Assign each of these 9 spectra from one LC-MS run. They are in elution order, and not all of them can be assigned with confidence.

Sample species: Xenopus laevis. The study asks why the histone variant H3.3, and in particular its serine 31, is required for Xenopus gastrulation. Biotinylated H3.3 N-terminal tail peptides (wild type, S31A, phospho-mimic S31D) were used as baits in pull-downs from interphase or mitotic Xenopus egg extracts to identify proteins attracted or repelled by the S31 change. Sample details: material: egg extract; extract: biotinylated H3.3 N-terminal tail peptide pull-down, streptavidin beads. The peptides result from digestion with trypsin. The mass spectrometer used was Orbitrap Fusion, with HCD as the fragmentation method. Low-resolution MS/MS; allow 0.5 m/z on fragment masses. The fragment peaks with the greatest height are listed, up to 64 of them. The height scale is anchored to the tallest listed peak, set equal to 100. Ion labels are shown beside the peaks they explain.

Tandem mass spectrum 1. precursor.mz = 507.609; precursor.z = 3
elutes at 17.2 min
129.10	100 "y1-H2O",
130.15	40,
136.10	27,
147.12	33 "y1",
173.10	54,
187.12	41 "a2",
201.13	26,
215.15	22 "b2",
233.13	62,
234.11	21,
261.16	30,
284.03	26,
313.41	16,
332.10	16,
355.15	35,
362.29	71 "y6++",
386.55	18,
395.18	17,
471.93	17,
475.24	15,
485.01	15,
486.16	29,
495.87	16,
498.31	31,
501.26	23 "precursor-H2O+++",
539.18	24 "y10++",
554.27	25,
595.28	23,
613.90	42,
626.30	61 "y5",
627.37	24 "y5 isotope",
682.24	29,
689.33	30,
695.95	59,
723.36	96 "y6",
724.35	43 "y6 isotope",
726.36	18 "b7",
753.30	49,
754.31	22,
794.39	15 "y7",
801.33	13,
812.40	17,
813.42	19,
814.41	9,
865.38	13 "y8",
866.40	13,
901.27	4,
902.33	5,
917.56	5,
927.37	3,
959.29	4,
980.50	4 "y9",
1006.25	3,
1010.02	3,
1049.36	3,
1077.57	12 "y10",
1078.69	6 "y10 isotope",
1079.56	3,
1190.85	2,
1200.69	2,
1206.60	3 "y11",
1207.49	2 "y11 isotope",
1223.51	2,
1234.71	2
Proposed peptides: {"LTVEPDAAPPERPK picked at isotope +1": "very high"}
Formula: C67H110N18O22; Calculated mass: 1518.8042 Da; Explained intensity: 40%; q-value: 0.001; Protein match: Carboxypeptidase D (XELAEV_18011668mg, A0A974HXZ7); Location: 79-92; Taxon: Xenopus laevis; Observed mass: 1519.805 Da (M+1 peak); Order not fixed by the main ion series: L1-T2, P10-P13

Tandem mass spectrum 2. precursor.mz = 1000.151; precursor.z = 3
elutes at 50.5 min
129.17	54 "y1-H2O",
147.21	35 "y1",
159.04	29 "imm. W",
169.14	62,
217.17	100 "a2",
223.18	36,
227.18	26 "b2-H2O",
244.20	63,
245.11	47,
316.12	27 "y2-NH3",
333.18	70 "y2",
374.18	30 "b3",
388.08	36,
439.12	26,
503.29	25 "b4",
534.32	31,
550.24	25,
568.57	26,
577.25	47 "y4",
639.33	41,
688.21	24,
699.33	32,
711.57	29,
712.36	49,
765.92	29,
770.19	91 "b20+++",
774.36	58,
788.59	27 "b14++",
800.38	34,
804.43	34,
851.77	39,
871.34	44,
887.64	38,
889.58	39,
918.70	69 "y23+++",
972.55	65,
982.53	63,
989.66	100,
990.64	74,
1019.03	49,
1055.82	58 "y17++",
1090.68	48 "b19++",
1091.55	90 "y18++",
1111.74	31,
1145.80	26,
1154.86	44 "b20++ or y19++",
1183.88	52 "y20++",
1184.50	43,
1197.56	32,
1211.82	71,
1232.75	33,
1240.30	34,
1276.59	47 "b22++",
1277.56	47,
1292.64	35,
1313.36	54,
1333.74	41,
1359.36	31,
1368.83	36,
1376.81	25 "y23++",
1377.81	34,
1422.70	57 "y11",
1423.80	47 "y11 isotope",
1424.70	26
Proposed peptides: {"LMEEEGQAHLENGHPELQHQIMLWK picked at isotope +1": "low", "LMEEEGQAHLEN(+0.98)GHPELQHQIMLWK": "very low", "LMEEEGQAHLENGHPELQHQ(+0.98)IMLWK": "very low", "LMEEEGQAHLENGHPELQ(+0.98)HQIMLWK": "very low"}
Deamidation and a 13C precursor both add about 1 Da.
Observed mass: 2997.431 Da (M+1 peak)

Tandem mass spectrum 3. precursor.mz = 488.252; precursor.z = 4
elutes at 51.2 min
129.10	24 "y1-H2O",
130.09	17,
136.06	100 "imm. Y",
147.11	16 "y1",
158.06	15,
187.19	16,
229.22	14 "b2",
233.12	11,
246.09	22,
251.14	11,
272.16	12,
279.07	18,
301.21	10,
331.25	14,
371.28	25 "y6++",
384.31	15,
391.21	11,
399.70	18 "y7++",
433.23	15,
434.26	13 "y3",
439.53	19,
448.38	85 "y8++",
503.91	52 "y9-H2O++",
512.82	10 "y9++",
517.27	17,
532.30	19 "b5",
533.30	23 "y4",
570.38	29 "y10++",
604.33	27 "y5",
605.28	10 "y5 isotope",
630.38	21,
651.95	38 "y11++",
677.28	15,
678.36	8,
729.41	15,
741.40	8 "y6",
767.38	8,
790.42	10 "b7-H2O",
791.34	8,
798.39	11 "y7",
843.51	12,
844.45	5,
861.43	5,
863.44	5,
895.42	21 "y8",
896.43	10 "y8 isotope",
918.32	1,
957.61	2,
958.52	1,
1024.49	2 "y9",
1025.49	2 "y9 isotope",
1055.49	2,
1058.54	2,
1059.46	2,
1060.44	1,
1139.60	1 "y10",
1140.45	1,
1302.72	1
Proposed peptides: {"LDVGFIYDEPGHAVMRK picked at isotope +3": "very high"}
Formula: C88H135N23O25S; Calculated mass: 1945.9720 Da; Explained intensity: 63%; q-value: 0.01; Observed mass: 1948.979 Da (M+3 peak); Order not fixed by the main ion series: L1-D2, V3-F5, M15-R16

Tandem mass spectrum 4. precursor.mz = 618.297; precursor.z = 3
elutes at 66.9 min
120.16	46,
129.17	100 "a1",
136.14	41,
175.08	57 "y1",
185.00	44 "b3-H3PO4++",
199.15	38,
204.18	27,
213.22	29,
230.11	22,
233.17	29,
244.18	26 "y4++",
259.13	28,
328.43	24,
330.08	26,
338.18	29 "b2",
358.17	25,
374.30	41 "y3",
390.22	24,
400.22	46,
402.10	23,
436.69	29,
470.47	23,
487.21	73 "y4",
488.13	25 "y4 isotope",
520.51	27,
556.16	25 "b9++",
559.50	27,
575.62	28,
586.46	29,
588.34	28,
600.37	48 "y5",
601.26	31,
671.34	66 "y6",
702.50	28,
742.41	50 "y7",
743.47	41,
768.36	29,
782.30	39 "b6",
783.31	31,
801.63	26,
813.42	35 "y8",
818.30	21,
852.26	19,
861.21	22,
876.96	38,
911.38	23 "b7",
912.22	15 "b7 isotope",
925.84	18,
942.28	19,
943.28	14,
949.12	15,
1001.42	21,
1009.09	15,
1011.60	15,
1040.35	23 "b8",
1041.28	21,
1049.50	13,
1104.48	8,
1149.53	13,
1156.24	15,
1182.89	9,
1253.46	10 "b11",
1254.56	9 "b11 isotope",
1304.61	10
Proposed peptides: {"RT(+79.97)ESEVEEAAAIIAQR": "low", "RTES(+79.97)EVEEAAAIIAQR": "low"}
Localization is not certain.
Observed mass: 1851.869 Da

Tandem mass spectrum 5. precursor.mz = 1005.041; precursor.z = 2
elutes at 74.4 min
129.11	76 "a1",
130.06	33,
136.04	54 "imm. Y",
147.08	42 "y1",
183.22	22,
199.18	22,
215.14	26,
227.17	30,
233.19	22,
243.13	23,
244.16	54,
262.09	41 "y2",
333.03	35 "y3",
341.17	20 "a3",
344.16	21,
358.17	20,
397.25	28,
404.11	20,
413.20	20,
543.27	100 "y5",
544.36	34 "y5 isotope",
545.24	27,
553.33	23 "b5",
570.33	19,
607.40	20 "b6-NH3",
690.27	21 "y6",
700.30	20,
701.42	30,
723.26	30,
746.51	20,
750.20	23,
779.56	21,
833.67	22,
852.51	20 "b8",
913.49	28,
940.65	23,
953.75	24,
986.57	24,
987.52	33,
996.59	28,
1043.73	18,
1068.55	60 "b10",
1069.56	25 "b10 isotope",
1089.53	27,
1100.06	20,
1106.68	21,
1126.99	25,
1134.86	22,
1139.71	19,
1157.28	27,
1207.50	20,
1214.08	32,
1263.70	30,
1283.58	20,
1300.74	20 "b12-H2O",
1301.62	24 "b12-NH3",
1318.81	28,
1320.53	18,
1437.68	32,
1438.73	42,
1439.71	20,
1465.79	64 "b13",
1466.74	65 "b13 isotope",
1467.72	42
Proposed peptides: {"RVLAIAVETDYSFPLADK picked at isotope +1": "very high"}
Formula: C92H146N22O28; Calculated mass: 2007.0677 Da; Explained intensity: 39%; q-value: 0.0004; Observed mass: 2008.067 Da (M+1 peak); Order not fixed by the main ion series: R1-I5, A6-E8, T9-D10, Y11-S12, P14-L15

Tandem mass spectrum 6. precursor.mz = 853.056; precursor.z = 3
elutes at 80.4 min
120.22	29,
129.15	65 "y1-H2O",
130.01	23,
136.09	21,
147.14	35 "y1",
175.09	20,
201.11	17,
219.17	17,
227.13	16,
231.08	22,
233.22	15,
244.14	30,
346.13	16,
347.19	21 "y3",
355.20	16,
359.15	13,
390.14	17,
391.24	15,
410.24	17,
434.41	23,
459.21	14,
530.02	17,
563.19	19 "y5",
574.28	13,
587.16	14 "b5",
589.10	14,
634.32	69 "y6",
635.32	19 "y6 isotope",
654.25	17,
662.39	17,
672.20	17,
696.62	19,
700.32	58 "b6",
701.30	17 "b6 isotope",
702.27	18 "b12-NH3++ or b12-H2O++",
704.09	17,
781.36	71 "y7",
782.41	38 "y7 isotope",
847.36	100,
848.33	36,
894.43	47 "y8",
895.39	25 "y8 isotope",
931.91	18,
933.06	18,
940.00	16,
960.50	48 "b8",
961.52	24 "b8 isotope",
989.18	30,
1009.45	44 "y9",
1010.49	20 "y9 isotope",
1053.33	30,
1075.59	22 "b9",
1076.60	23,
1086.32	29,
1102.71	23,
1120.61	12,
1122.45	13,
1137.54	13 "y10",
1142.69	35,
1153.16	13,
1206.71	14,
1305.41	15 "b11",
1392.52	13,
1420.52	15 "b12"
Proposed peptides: {"EREN(+0.98)GLFLDDDDQDLFAESTVK": "high"}
Formula: C109H165N27O44; Calculated mass: 2556.1504 Da; Explained intensity: 45%; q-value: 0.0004; Observed mass: 2556.146 Da; Order not fixed by the main ion series: E1-G5, F7-L8, E18-S19, T20-V21

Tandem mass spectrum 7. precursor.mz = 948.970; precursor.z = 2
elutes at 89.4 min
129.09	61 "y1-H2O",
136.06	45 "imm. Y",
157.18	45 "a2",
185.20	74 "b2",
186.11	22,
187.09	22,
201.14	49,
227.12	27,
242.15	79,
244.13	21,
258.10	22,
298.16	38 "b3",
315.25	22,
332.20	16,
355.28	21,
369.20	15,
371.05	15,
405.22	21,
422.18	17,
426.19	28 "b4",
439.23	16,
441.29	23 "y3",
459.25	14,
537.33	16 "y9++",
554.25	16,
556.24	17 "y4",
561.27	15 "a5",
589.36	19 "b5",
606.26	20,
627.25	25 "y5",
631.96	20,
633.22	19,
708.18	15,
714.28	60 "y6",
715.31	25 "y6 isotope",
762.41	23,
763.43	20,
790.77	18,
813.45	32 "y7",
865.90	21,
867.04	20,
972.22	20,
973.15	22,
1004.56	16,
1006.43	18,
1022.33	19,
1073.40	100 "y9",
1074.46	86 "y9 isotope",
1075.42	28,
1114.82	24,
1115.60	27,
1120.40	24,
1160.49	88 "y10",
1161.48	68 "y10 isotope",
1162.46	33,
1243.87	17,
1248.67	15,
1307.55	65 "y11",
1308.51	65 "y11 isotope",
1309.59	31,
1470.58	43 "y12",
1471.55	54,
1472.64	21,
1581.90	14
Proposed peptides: {"ALIQYFSPYVSADMYK picked at isotope +1": "very high"}
Formula: C90H130N18O25S; Calculated mass: 1894.9175 Da; Explained intensity: 52%; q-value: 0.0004; Observed mass: 1895.925 Da (M+1 peak); Order not fixed by the main ion series: A1-L2, P8-Y9, M14-K16

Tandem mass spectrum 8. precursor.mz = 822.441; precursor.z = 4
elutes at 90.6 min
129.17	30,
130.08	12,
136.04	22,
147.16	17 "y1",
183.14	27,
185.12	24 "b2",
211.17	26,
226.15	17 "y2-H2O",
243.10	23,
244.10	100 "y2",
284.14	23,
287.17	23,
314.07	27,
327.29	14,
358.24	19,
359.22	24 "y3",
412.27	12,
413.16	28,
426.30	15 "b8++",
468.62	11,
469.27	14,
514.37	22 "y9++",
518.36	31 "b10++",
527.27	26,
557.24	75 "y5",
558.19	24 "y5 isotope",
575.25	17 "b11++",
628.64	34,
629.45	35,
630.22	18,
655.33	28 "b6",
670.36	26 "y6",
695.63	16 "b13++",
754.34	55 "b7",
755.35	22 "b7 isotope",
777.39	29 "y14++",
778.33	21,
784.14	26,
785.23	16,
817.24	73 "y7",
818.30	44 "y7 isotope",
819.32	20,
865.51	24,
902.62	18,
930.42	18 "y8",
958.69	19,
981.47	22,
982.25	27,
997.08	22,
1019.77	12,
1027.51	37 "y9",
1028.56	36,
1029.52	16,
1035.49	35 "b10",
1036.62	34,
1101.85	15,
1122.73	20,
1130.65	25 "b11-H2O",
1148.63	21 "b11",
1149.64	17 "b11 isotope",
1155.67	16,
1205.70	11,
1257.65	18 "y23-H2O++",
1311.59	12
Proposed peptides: {"SPQDKVVPIAIQLNQTPGEENPIFLPTDPK picked at isotope +1": "very high"}
Formula: C148H237N37O47; Calculated mass: 3284.7293 Da; Explained intensity: 51%; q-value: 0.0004; Observed mass: 3285.735 Da (M+1 peak); Order not fixed by the main ion series: S1-P2, Q3-V6, I9-A10, Q12-L13, N14-T16, P17-N21, P26-T27

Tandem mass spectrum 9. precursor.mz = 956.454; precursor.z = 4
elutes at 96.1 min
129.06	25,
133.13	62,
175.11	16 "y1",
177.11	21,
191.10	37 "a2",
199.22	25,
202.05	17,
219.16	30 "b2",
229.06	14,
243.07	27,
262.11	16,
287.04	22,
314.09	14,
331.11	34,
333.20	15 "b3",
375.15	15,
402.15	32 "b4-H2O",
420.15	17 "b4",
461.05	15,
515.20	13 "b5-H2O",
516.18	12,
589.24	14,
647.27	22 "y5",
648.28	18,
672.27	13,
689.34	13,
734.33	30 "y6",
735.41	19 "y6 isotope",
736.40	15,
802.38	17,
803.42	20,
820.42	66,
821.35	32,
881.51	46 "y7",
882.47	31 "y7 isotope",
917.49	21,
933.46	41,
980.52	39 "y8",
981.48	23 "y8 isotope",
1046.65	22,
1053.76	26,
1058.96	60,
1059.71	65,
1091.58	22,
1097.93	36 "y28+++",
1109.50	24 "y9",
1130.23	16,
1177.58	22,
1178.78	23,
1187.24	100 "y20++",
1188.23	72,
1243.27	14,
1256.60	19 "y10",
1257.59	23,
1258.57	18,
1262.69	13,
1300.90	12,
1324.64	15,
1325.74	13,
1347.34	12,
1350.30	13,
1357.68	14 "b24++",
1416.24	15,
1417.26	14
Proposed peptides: {"AFNSIDPTFDNN(+0.98)IPSKNEGKDNFFEVFSPVFER": "very low", "AFNSIDPTFDN(+0.98)NIPSKNEGKDNFFEVFSPVFER": "very low", "AFNSIDPTFDNNIPSKNEGKDN(+0.98)FFEVFSPVFER": "very low", "AFNSIDPTFDNNIPSKN(+0.98)EGKDNFFEVFSPVFER": "very low"}
Localization is not certain.
Observed mass: 3821.787 Da